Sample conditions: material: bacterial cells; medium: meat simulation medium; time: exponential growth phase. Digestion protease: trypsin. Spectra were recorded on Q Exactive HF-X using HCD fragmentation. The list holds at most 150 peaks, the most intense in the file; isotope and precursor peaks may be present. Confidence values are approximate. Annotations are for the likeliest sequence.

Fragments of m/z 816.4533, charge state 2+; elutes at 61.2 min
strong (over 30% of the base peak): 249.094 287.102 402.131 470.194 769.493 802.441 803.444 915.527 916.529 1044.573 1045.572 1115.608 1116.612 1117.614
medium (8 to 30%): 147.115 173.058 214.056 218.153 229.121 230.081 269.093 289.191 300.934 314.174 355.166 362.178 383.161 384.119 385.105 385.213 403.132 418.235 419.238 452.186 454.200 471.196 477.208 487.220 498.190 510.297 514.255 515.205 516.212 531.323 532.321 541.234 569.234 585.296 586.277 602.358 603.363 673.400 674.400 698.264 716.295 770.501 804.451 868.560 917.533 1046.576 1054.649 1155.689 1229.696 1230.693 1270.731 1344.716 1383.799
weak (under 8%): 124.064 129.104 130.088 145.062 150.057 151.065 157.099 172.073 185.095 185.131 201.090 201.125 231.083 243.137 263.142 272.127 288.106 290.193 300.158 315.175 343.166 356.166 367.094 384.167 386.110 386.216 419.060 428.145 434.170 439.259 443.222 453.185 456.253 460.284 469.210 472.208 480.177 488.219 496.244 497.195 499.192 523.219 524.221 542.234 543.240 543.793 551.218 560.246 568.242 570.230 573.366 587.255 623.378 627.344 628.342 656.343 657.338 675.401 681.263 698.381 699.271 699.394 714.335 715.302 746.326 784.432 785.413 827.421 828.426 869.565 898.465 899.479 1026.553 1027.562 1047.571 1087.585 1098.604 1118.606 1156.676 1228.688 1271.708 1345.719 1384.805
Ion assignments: y1 at 147.12 | y4 at 460.28 | y5 at 573.37 | y7 at 769.49 | y8 at 868.56 | y9 at 1054.65 | y10 at 1155.69 | y11 at 1270.73 | y12 at 1383.80 | b2 at 249.09 | b3 at 362.18 | b4 at 477.21 | y1-H2O at 129.10 | y1-NH3 at 130.09 | y11-NH3^2 at 627.34 | b2-CH4SO at 185.10 | b5-CH4SO at 514.26 | b5-H2O at 560.25 | b6-H2O at 746.33 | y7 iso1 at 770.50 | y8 iso1 at 869.57 | y12 iso1 at 1384.81
Sequence: TM[Oxidation]IDTWVPVIEAIK, probability 0.90
Elemental formula: C75H122N16O22S
Precursor error: +17.2 ppm
Cleavages seen: 9 of 13
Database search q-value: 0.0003
From protein: phosphoenolpyruvate--glycerone phosphotransferase (dhaL, A0AAW9K7H3)